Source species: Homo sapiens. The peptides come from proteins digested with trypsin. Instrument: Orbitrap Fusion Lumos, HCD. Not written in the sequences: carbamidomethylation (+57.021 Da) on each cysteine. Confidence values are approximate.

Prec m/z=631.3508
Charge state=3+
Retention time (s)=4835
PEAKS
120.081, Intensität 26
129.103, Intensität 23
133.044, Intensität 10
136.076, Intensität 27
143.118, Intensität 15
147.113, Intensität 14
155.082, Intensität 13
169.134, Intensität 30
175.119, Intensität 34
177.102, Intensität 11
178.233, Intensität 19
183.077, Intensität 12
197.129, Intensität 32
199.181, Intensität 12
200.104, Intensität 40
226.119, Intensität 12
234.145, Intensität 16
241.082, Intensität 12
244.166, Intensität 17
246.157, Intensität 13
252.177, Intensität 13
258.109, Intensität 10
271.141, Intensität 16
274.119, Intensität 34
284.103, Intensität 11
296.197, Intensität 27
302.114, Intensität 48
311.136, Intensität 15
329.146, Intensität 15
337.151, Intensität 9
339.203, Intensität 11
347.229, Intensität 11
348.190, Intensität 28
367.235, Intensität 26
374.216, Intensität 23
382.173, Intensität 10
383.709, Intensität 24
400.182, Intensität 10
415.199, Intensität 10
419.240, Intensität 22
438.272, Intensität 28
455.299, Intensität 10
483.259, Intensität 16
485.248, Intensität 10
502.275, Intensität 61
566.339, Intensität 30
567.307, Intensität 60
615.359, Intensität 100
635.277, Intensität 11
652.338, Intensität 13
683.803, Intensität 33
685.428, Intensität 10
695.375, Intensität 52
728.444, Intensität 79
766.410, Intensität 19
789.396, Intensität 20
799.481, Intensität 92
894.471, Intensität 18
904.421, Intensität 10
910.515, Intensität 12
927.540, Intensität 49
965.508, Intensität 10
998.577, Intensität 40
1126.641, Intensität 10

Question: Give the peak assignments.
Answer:
y(1)	175.119
y(2)	246.157
y(3)	374.216
y(4)	502.275
y(5)	615.359
y(6)	728.444
y(7)	799.481
y(8)	927.540
y(9)	998.577
y(10)	1126.641
b(2)	197.129
b(3)	296.197
b(4)	367.235
b(5)	438.272
b(7)	695.375
b(8)	766.410
b(9)	894.471
b(10)	965.508
y(4)-NH3	485.248
y(8)-NH3	910.515
a(2)	169.134
int(AQ)	200.104
int(QE)	258.109
int(AAQ)	271.141
int(AQE-H2O)	311.136
int(AQE)	329.146
int(AAQE)	400.182

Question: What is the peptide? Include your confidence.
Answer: PVVAAQEAQAQAILQQAR - 99%